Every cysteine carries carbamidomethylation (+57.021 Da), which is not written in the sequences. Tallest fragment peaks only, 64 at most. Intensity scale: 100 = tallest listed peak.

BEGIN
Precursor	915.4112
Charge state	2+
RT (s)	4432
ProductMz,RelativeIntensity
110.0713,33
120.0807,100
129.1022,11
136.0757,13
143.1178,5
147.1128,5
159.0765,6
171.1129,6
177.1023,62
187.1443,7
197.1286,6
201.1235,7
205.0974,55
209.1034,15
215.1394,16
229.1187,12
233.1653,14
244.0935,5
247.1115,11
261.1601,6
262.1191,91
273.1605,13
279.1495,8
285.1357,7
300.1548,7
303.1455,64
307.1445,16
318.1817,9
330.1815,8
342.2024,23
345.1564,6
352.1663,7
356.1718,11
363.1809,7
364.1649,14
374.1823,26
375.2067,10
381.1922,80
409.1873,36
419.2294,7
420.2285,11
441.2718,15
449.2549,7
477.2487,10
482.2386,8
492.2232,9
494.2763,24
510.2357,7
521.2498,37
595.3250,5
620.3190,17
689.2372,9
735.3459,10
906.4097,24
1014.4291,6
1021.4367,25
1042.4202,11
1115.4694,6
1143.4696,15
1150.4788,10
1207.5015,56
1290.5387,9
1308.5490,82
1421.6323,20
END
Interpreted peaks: H immonium 110.0713 | F immonium 120.0807 | internal TG 159.0765 | a2 177.1023 | internal IT-CO 187.1443 | internal IT-H2O 197.1286 | b2 205.0974 | internal AH 209.1034 | internal IT 215.1394 | internal FI-CO 233.1653 | internal FI 261.1601 | b3 262.1191 | y2-H2O 285.1357 | y2 303.1455 | internal GFI 318.1817 | internal FGF 352.1663 | y3-H2O 356.1718 | y3 374.1823 | a4 381.1922 | b4 409.1873 | internal GFIT 419.2294 | y4 521.2498 | y5 620.3190 | y6 735.3459 | y8 906.4097 | y9 1021.4367 | y10 1150.4788 | y11 1207.5015 | y12-H2O 1290.5387 | y12 1308.5490 | y13 1421.6323
Best hit: GFGFITGEDGNDVFAHF (confidence 0.99)
Elemental formula: C85H112N20O26
Theoretical neutral mass: 1828.8057 Da
Precursor mass error: +1.2 ppm
Bonds covered: 13 of 16
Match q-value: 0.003
Cleavage: one end was not made by the enzyme

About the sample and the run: The enzyme used for digestion was trypsin. The measurements used Orbitrap Exploris 480 as the mass spectrometer and HCD for fragmentation.